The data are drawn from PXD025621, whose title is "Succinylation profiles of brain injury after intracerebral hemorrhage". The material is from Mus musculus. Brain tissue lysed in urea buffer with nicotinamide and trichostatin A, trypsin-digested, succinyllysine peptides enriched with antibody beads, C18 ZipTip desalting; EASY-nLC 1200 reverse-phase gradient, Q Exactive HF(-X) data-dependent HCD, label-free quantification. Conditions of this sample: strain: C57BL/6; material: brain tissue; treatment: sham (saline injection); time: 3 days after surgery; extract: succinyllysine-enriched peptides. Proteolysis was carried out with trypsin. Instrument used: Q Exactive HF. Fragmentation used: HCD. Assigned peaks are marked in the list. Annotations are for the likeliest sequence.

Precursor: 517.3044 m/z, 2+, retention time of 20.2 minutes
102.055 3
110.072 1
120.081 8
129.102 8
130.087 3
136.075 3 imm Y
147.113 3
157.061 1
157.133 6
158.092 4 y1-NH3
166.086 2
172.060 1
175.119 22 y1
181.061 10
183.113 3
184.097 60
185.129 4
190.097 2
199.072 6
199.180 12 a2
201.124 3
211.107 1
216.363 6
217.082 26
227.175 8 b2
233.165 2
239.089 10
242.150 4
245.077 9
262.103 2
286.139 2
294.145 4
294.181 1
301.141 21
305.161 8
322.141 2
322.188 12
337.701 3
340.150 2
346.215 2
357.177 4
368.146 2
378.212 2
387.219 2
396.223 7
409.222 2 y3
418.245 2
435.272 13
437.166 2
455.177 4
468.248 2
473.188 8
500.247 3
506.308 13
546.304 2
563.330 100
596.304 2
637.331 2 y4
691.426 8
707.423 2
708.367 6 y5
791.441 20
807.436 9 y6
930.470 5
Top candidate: LLVAK(+100.02)AYR
Estimated probability: 0.90
Other possibilities: none close
Modifications: succinylation on K5; Chemical formula: C48H80N12O13; Error: -2.4 ppm; Matched intensity: 13%; Backbone bonds with an ion: 5 of 7; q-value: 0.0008; From protein: Mitochondrial inner membrane m-AAA protease component paraplegin (Spg7, Q3ULF4); Observed mass: 1032.594 Da